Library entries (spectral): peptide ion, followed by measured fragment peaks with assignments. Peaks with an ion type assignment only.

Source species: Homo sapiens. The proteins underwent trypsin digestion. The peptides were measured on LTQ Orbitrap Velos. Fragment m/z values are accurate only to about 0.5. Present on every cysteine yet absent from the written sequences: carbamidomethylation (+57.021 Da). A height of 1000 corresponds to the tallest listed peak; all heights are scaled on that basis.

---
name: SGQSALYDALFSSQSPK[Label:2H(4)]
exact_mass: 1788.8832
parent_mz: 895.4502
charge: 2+
MZ: [1543.5, 1542.5, 1456.5, 1455.5, 1437.5, 1241.5, 1240.5, 1154.5, 1153.4, 1135.4, 1007.4, 1006.4, 988.4, 822.4, 707.3, 689.3, 637.4, 544.2, 526.2]
ab: [325, 481, 403, 630, 280, 262, 583, 440, 897, 352, 516, 1000, 381, 588, 383, 284, 291, 515, 327]
label: ["b15+i", "b15", "b14+i", "b14", "b14-18", "b12+i", "b12", "b11+i", "b11", "b11-18", "b10+i", "b10", "b10-18", "b8", "b7", "b7-18", "y6", "b6", "b6-18"]
Reliability: secure

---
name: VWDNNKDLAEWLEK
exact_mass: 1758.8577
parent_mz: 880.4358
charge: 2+
MZ: [1614.5, 1613.5, 1485.5, 1484.5, 1475.5, 1474.5, 1467.5, 1372.4, 1371.5, 1360.5, 1359.5, 1246.4, 1245.4, 1228.5, 1186.4, 1185.4, 1168.4, 1167.3, 1132.5, 1131.5, 1057.3, 1056.4, 1039.4, 1004.4, 1003.4, 985.4, 968.2, 830.9, 775.3, 737.9, 704.3, 686.4, 680.4, 629.2, 612.2, 576.3, 575.2, 389.2]
ab: [135, 175, 160, 253, 171, 305, 88, 105, 215, 89, 164, 111, 219, 82, 240, 584, 191, 119, 162, 338, 125, 243, 105, 342, 857, 285, 87, 975, 527, 1000, 351, 229, 523, 127, 112, 160, 660, 187]
label: ["b13+i", "b13", "b12+i", "b12", "y12+i", "y12", "b12-17", "b11+i", "b11", "y11+i", "y11", "y10+i", "y10", "y10-17", "b10+i", "b10", "b10-17", "b10-18", "y9+i", "y9", "b9+i", "b9", "b9-17", "y8+i", "y8", "b8", "b8-17", "y13^2", "y6", "y12^2", "y5", "b11^2 or y5-18", "y11^2", "b5", "b5-17", "y4+i", "y4", "y3"]
Reliability: secure

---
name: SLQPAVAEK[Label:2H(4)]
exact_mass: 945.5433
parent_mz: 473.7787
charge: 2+
MZ: [796.4, 747.4, 746.4, 729.4, 619.3, 618.4, 596.3, 464.5, 450.2, 408.1, 373.7, 364.8, 351.2, 329.2, 280.2, 201.1, 173.1]
ab: [21, 52, 392, 41, 115, 1000, 61, 153, 33, 31, 424, 384, 102, 198, 11, 148, 151]
label: ["b8", "y7+i", "y7", "y7-17", "y6+i", "y6", "b6", "precursor-18^2", "y4", "b4-18", "y7^2", "y7-18^2", "y3", "b3", "y2", "b2", "a2"]
Reliability: secure

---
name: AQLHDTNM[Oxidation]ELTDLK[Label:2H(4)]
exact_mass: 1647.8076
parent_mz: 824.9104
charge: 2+
MZ: [1499.6, 1498.5, 1386.4, 1385.4, 1367.4, 1337.5, 1336.5, 1271.4, 1270.3, 1200.4, 1199.4, 1170.4, 1169.4, 1085.4, 1084.4, 1057.4, 1056.3, 984.4, 983.4, 927.4, 816.0, 780.4, 725.4, 722.4, 693.4, 668.8, 666.3, 593.3, 566.3, 565.2, 480.2, 450.2, 379.2, 264.1]
ab: [62, 119, 273, 490, 68, 137, 203, 57, 76, 233, 476, 94, 179, 119, 261, 68, 128, 48, 112, 59, 570, 284, 944, 77, 429, 1000, 83, 156, 66, 192, 119, 171, 100, 125]
label: ["b13+i", "b13", "b12+i", "b12", "b12-18", "y11+i", "y11", "b11+i", "b11", "y10+i", "y10", "b10+i", "b10", "y9+i", "y9", "b9+i", "b9", "y8+i", "y8", "b8", "precursor-18^2", "b7 or y13-18^2", "y12^2", "y6", "b12^2", "y11^2", "b6", "y5", "b5+i", "b5", "y4", "b4", "y3", "y2"]
Reliability: secure

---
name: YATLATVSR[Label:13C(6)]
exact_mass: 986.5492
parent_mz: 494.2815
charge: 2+
MZ: [824.4, 806.4, 753.4, 652.3, 621.3, 539.3, 485.2, 468.2, 377.2, 336.1, 268.1, 235.0, 218.1, 207.0, 181.1]
ab: [20, 26, 102, 40, 12, 78, 1000, 61, 22, 25, 23, 30, 73, 21, 22]
label: ["y8", "y8-18", "y7", "y6", "b6", "y5", "precursor-18^2", "y4", "y7^2", "b3", "y2", "b2", "b2-17", "a2", "y1"]
Reliability: secure

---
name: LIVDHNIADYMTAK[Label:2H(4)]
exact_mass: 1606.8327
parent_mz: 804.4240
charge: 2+
MZ: [1457.6, 1382.5, 1381.5, 1285.5, 1283.5, 1282.5, 1168.5, 1167.5, 1154.5, 1031.5, 1030.4, 992.5, 991.4, 974.5, 917.4, 916.4, 876.4, 795.5, 732.4, 692.3, 691.5, 641.9, 618.3, 617.3, 584.4, 578.3, 454.2, 441.2, 323.2]
ab: [71, 90, 127, 107, 117, 181, 109, 219, 110, 217, 395, 213, 556, 85, 100, 250, 123, 605, 174, 233, 1000, 329, 140, 547, 438, 146, 71, 111, 77]
label: ["b13", "y12+i", "y12", "b11", "y11+i", "y11", "y10+i", "y10", "b10", "y9+i", "y9", "b9+i", "b9", "b9-17", "y8+i", "y8", "b8", "precursor-18^2", "y6", "b6", "y12^2", "y11^2", "y5+i", "y5", "y10^2", "b5", "y4", "b4", "y3"]
Reliability: secure